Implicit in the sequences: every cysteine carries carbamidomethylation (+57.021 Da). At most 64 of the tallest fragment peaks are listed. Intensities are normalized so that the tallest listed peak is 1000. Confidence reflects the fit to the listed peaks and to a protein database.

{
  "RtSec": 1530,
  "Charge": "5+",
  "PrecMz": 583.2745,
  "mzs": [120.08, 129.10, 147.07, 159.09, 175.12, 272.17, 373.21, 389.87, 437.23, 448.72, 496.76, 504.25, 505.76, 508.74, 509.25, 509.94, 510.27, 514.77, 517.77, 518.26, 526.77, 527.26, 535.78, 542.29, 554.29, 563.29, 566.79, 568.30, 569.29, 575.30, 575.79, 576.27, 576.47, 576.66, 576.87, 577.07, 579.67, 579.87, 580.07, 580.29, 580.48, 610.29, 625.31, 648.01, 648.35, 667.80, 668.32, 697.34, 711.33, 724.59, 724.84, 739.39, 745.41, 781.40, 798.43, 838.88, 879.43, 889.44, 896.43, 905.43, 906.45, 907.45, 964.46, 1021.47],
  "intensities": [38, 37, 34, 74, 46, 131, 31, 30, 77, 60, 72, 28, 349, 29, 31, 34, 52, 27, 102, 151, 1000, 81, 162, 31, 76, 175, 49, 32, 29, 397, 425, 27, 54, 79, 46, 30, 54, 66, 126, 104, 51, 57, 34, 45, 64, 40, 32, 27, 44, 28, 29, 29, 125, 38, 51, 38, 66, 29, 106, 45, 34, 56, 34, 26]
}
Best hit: QCLRYKKPECQSDWQCPGKKRC - 90%
Modifications: only the fixed ones | Formula: C121H194N40O36S4 | Mass error: -3.5 ppm | Backbone bonds with an ion: 6 of 21 | Residues whose order the peaks leave open: Q1-Q11, W14-Q15, G18-C22
Peaks accounted for: 580.07 precursor-NH3^5 iso1 | 745.41 y6 | 159.09 Imm-W | 579.87 precursor-NH3^5 | 648.35 y5 | 610.29 y9^2 | 579.67 precursor-H2O^5 | 905.43 y7 | 711.33 y11^2 | 667.80 y10^2 | 838.88 b13-NH3^2 | 373.21 y6^2 | 508.74 y8-NH3^2

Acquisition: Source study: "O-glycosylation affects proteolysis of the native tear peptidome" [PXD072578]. The sample derives from Homo sapiens. Conditions of this sample: material: tear fluid; extract: endogenous peptides (10 kDa filtrate). Protease: none. Mass spectrometer Orbitrap Eclipse, fragmentation HCD.